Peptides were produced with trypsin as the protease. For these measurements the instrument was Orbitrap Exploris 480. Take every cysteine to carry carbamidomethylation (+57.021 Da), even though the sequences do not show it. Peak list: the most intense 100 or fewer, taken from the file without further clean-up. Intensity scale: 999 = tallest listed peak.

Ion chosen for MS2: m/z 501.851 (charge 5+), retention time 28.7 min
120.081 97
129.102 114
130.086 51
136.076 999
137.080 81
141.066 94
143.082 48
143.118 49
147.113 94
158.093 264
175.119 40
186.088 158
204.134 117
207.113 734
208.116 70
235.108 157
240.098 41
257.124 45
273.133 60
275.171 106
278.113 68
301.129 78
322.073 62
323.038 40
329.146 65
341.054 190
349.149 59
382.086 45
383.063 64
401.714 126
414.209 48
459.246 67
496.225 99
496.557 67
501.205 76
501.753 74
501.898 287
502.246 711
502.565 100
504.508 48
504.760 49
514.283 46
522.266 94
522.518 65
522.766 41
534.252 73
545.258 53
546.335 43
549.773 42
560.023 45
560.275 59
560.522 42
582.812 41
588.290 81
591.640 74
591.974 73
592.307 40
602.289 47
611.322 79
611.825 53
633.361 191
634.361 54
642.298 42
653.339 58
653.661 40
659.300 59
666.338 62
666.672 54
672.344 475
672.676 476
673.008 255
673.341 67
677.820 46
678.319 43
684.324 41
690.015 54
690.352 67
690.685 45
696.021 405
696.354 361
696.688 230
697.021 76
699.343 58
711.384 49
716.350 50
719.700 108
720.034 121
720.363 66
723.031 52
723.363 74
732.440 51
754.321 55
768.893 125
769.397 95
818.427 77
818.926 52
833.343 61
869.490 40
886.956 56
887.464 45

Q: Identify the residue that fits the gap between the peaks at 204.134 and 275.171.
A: The step is 71.037; alanine (A) has residue mass 71.037 and matches it.

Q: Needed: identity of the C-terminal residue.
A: It is lysine (K).

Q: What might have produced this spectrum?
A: AYNAAGGQHVDSIGHGTHVSGTIAGK
Confidence in the match: 99%

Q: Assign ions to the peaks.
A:
y1-H2O 129.102
y1-NH3 130.086
Y immonium 136.076
Y immonium+i 137.080
int. AA 143.082
y1 147.113
int. NA-CO 158.093
int. NA 186.088
y2 204.134
a2 207.113
a2+i 208.116
b2 235.108
int. NAA 257.124
y3 275.171
int. YN 278.113
b3 349.149
y11^2 514.283
y6 546.335
y12^2 582.812
y18^3 591.640
y18^3+i 591.974
y18^3+2i 592.307
y13^2 611.322
y13^2+i 611.825
y7 633.361
y7+i 634.361
y20^3 653.339
y21^3 672.344
y21^3+i 672.676
y21^3+2i 673.008
y21^3+3i 673.341
y22^3 696.021
y22^3+i 696.354
y22^3+2i 696.688
y22^3+3i 697.021
y15^2 711.384
y23^3 719.700
y23^3+i 720.034
y23^3+2i 720.363
y8 732.440
y16^2 768.893
y16^2+i 769.397
y17^2 818.427
y17^2+i 818.926
y9 869.490
y18^2 886.956
y18^2+i 887.464
Looks chimeric with: HYIMNEQEHFR/3 at m/z 501.90, with y1 175.119, b2 301.129, y3 459.246, b4 545.258, y4 588.290, b5 659.300, y5 716.350